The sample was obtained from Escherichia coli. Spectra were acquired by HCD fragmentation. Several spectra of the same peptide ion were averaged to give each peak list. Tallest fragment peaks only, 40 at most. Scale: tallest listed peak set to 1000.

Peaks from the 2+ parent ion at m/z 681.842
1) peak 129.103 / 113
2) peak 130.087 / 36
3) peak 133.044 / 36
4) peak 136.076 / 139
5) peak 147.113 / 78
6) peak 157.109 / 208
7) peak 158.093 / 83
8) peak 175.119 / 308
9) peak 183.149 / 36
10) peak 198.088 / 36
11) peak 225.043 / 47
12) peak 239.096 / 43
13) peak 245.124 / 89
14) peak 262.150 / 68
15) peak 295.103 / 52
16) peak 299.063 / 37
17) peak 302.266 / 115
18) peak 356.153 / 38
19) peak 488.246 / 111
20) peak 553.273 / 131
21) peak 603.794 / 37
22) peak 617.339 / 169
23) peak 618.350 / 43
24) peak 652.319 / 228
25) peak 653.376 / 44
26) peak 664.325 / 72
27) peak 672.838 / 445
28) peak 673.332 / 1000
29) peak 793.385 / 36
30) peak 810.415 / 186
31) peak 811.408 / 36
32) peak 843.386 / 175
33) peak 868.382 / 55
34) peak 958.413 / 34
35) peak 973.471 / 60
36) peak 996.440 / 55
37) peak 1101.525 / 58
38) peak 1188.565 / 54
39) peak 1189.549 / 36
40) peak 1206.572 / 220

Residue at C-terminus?
Arginine, i.e. R.

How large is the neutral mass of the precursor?
The m/z less the proton mass (1.00728), all multiplied by 2, is 1361.669 Da.

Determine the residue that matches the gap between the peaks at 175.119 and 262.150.
The spacing comes out at 87.031. That corresponds to serine (S), residue mass 87.032.

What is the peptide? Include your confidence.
{"RPIQGEEYQSR": "firm"}

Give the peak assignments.
ion	m/z
parent-NH3++	673.33
parent-H2O++	672.84
y1+	175.12
y10+	1206.57
y1-H2O+	157.11
b7+	810.42
imm Y	136.08
y4+	553.27
y2-NH3+	245.12
y1-NH3+	158.09
y2+	262.15
b8+	973.47
b9+	1101.53
y7+	868.38
y8+	996.44
b10+	1188.57
y10++	603.79
y10-NH3+	1189.55
b7-NH3+	793.39
b7+ isotope	811.41

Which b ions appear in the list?
b7, b8, b9 and b10.

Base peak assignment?
The annotation at m/z 673.332 is parent-NH3++, which stands for the whole peptide after loss of ammonia.

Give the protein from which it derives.
Xanthine permease XanQ (xanQ, P67444), residues 286 to 296.